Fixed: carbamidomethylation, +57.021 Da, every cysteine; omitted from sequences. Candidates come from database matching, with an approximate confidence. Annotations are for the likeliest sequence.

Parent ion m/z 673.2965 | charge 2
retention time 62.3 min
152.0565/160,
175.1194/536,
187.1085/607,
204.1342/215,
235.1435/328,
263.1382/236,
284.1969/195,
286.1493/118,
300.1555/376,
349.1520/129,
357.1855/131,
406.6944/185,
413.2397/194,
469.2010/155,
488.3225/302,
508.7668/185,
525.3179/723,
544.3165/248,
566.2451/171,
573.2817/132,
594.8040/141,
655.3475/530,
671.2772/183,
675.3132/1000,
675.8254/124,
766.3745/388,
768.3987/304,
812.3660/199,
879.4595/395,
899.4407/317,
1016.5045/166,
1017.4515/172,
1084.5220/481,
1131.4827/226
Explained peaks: 187.1085 a2, 204.1342 y2, 406.6944 y7++, 566.2451 y10++, 671.2772 b6, 675.3132 y6, 812.3660 y7, 1131.4827 y10
Top candidate: DVDGFHPENMGK (90%)
Molecular formula: C57H84N16O20S; Explained intensity: 28%; Backbone bonds with an ion: 4 of 11; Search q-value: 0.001; Protein: Bifunctional protein FolD (folD, O67736); Taxon: Aquifex aeolicus; Measured neutral mass: 1344.578 Da; Stretches of unproven order: D1-V2, D3-F5, P7-M10, G11-K12

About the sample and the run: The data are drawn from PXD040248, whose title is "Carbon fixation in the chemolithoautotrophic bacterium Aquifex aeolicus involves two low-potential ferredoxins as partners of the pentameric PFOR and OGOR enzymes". Taxonomy: Aquifex aeolicus. Sample details: strain: VF5; material: cells; medium: SME mineral medium with thiosulfate under H2/CO2; time: late exponential phase; extract: total protein extract (5% SDS), S-Trap digestion. Digestion: trypsin. Fragmentation by HCD; spectra measured on Q Exactive.